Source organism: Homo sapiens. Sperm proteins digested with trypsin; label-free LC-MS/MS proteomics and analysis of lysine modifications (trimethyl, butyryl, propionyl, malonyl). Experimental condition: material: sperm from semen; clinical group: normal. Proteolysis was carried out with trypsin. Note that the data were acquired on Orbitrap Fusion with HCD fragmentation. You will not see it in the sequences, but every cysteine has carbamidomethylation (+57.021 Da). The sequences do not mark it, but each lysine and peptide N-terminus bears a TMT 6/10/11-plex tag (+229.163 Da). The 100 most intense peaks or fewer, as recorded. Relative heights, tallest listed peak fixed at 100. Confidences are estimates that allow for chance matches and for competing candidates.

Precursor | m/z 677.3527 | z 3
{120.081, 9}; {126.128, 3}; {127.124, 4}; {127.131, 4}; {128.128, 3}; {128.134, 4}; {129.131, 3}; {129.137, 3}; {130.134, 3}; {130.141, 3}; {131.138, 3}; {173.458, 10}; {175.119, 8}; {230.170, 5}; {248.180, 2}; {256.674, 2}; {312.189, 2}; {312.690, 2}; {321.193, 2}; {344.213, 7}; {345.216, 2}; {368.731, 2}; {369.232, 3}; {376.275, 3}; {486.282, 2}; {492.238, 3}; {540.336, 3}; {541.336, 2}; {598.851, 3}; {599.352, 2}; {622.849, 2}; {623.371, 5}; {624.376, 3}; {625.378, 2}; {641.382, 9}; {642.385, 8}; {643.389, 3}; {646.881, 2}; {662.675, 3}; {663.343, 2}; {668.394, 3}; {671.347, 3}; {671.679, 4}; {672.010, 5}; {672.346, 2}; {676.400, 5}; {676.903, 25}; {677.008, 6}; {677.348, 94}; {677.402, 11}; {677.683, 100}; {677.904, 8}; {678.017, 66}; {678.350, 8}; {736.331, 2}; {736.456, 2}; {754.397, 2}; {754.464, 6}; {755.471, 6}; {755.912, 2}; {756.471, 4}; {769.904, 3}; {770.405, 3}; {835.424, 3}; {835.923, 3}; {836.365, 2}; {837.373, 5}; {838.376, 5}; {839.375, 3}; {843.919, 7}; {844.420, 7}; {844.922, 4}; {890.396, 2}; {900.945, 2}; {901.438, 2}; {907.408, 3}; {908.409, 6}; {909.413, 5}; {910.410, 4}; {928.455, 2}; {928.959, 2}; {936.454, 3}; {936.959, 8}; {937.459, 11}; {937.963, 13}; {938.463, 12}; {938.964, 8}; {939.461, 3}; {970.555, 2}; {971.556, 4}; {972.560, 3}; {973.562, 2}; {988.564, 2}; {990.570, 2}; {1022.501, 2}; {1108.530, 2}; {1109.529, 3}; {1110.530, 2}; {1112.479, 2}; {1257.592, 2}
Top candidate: no peptide assigned
Neutral mass: 2029.036 Da